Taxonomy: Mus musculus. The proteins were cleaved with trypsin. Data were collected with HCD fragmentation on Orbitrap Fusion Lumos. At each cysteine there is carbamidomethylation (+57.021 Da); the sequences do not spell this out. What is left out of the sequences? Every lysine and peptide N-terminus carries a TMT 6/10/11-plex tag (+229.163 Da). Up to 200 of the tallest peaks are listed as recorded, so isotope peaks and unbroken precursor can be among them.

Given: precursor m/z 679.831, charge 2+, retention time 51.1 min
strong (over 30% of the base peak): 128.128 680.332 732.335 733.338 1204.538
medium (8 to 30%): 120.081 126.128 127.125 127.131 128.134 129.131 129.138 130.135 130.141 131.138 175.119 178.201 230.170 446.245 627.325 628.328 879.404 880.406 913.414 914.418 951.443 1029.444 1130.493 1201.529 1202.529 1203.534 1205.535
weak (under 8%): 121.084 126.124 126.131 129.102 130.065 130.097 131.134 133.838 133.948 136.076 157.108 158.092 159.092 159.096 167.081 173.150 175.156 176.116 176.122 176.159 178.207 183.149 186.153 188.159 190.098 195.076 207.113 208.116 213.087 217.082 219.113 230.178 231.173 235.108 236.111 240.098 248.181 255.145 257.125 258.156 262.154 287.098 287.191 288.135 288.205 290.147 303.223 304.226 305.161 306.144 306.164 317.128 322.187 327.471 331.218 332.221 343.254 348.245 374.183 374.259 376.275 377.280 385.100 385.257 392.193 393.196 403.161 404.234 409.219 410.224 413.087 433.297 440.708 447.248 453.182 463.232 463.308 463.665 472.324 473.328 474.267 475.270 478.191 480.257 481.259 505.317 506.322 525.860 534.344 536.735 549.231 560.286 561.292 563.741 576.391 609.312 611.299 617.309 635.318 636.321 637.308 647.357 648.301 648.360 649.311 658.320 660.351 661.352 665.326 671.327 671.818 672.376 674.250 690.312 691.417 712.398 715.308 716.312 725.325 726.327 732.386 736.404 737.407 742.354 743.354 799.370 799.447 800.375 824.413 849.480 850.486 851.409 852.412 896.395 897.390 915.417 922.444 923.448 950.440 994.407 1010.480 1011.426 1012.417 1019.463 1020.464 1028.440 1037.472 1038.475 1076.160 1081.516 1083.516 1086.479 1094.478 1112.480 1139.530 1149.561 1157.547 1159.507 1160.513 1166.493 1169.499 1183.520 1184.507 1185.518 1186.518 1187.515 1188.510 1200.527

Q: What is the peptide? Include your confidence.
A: TDNGDFASFR
Estimated confidence: 0.99

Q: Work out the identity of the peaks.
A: 175.119 = y1, 322.187 = y2, 409.219 = y3, 480.257 = y4, 627.325 = y5, 742.354 = y6, 799.370 = y7, 913.414 = y8, 1028.440 = y9, 331.218 = b1, 446.245 = b2, 560.286 = b3, 617.309 = b4, 732.335 = b5, 879.404 = b6, 950.440 = b7, 1037.472 = b8, 157.108 = y1-H2O, 158.092 = y1-NH3, 305.161 = y2-NH3, 392.193 = y3-NH3, 463.232 = y4-NH3, 609.312 = y5-H2O, 725.325 = y6-NH3, 896.395 = y8-NH3, 715.308 = b5-NH3, 1019.463 = b8-H2O, 303.223 = a1, 851.409 = a6, 922.444 = a7, 207.113 = internal SF-CO, 219.113 = internal FA, 235.108 = internal SF, 287.098 = internal DNG, 288.135 = internal FAS-H2O, 306.144 = internal FAS, 120.081 = Imm-F, 230.170 = cleaved tag, 126.124 = reporter, 126.128 = reporter, 126.131 = reporter, 127.125 = reporter, 127.131 = reporter, 128.128 = reporter, 128.134 = reporter, 129.131 = reporter, 129.138 = reporter, 130.135 = reporter, 130.141 = reporter, 131.134 = reporter, 131.138 = reporter, 121.084 = Imm-F iso1, 159.096 = y1-NH3 iso1, 176.122 = y1 iso1, 208.116 = internal SF-CO iso1, 231.173 = cleaved tag iso1, 236.111 = internal SF iso1, 304.226 = a1 iso1, 306.164 = y2-NH3 iso1, 332.221 = b1 iso1, 393.196 = y3-NH3 iso1, 410.224 = y3 iso1, 447.248 = b2 iso1, 481.259 = y4 iso1, 561.292 = b3 iso1, 726.327 = y6-NH3 iso1, 733.338 = b5 iso1

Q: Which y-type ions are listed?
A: y1, y2, y3, y4, y5, y6, y7, y8 and y9.

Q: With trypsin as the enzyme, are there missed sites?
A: There are none.

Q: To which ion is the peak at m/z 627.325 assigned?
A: You are looking at y5 at m/z 627.325, which corresponds to the last 5 residues (FASFR), charge 1+.

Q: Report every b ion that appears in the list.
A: b1, b2, b3, b4, b5, b6, b7 and b8.